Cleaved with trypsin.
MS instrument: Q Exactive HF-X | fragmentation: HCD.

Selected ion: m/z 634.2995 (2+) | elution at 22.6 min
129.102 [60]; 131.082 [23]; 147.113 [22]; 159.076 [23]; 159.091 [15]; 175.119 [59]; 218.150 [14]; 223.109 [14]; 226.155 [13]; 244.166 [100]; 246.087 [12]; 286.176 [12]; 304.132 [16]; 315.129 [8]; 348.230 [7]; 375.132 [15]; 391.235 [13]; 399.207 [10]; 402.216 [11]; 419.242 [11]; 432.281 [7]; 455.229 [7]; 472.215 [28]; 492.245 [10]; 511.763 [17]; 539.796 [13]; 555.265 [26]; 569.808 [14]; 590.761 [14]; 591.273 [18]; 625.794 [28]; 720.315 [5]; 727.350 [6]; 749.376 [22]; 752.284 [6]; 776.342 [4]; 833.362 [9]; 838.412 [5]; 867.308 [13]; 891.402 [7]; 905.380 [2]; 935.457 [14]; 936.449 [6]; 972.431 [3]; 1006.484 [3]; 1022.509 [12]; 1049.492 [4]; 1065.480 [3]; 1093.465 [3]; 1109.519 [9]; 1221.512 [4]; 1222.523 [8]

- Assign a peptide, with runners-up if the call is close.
  SASSWEKETSR - high, 99%

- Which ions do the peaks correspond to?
  131.082 = a2, 159.076 = b2, 159.091 = imm(W), 175.119 = y1, 315.129 = b4-H2O, 492.245 = y4, 555.265 = y9²⁺, 625.794 = precursor-NH3²⁺, 749.376 = y6, 935.457 = y7, 1065.480 = a10, 1093.465 = b10, 1109.519 = y9

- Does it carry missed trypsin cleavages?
  1, namely after K7.

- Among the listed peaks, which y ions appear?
  y1, y4, y6, y7 and y9.

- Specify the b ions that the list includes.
  b2 and b10.

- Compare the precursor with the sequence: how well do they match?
  The computed m/z is 634.2993; the error is therefore +0.3 ppm.